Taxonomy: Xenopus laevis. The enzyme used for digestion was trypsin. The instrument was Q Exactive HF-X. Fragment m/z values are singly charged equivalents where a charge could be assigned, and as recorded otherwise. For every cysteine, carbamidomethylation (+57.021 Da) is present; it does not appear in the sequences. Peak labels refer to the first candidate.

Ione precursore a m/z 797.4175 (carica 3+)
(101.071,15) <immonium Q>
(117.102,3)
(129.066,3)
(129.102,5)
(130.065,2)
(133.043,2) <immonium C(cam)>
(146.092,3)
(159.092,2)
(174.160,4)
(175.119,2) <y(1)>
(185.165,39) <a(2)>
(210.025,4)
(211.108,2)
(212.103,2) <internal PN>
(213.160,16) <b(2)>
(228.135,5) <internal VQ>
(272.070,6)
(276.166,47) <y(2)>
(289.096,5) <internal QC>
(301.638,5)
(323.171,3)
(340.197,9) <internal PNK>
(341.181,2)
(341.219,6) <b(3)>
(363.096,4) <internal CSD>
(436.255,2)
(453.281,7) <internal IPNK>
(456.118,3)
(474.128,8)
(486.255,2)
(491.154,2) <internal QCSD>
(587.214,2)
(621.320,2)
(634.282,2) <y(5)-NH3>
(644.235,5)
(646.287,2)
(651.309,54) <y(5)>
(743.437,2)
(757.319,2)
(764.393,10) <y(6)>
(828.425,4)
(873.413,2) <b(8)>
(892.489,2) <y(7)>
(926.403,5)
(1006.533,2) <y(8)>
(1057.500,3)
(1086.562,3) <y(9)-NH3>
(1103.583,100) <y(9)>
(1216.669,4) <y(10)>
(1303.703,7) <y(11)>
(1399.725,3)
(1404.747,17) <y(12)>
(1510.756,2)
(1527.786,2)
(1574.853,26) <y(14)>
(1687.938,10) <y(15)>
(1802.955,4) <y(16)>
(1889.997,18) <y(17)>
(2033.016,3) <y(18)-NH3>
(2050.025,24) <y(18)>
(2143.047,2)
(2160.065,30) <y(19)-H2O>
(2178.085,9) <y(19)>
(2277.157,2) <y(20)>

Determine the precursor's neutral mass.
2389.231 Da, where the mass equals 3 times (m/z − 1.00728).

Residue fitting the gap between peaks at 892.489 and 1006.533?
The interval measures 114.044 and matches asparagine (N), residue mass 114.043.

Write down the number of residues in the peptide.
21 amino acid residues.

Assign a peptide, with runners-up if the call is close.
IVQCSDLGLTSIPNKIPYDTR
Assignment confidence: very high
Also possible: none in contention

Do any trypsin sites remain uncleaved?
The enzyme failed to cut after K15, giving a count of 1.

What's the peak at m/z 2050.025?
The ion observed at m/z 2050.025 is y(18). It represents the last 18 residues (CSDLGLTSIPNKIPYDTR), charge 1+.